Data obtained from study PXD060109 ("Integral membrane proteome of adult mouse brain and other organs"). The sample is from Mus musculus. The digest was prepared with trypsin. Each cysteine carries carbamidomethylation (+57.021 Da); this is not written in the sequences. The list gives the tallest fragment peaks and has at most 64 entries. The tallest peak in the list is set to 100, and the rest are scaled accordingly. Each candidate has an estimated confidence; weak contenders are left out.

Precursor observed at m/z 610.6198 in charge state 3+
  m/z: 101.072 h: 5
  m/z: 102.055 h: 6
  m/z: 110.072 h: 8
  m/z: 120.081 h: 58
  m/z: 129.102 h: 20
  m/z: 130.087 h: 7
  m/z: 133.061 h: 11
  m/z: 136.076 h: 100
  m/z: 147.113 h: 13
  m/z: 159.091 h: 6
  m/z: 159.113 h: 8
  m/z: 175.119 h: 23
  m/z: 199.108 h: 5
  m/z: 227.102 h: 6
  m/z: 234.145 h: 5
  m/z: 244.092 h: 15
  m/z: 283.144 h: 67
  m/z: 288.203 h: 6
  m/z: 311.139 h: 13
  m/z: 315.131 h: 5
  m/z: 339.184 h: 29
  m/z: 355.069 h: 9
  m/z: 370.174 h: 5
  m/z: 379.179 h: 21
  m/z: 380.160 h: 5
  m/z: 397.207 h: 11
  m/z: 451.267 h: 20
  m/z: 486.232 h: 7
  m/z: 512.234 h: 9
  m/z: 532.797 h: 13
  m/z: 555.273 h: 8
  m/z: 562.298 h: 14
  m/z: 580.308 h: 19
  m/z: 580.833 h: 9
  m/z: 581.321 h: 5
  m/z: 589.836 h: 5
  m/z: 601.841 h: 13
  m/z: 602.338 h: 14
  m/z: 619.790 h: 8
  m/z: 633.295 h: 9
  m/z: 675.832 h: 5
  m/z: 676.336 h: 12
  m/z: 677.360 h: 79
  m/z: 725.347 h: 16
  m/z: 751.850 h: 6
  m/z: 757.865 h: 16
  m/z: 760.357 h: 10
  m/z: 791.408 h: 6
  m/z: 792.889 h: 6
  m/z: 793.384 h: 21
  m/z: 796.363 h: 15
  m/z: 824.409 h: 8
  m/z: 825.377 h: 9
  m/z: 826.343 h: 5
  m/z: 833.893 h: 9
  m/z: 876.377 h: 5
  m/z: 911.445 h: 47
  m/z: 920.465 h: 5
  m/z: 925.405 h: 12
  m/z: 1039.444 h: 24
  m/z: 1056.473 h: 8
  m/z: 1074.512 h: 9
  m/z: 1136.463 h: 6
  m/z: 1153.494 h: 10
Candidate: YFDRVDENNPEYLR (almost certain, 99%)
Theoretical neutral mass: 1828.8380 Da
Precursor mass error: -0.2 ppm
Explained intensity: 59%
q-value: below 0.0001
Taxon: Mus musculus
Stretches of unproven order: D3-D6
Peak annotations: 102.055 [immonium E], 120.081 [immonium F], 136.076 [immonium Y], 175.119 [y1], 199.108 [internal PE-CO], 227.102 [internal PE], 244.092 [internal EN], 283.144 [a2], 288.203 [y2], 311.139 [b2], 339.184 [y5++], 451.267 [y3], 486.232 [internal DRVD], 562.298 [y4-H2O], 580.308 [y4], 677.360 [y5], 751.850 [y12-NH3++], 760.357 [y12++], 791.408 [y6], 796.363 [b6], 825.377 [y13-NH3++], 833.893 [y13++], 925.405 [b7], 1039.444 [b8], 1136.463 [b9-NH3], 1153.494 [b9]
Apparently also in the isolation window: FYSVNVDYSK/2 at m/z 611.29, with 147.113 [y1], 234.145 [y2], 397.207 [y3], 512.234 [y4], 725.347 [y6], 824.409 [y7], 911.445 [y8], 1074.512 [y9]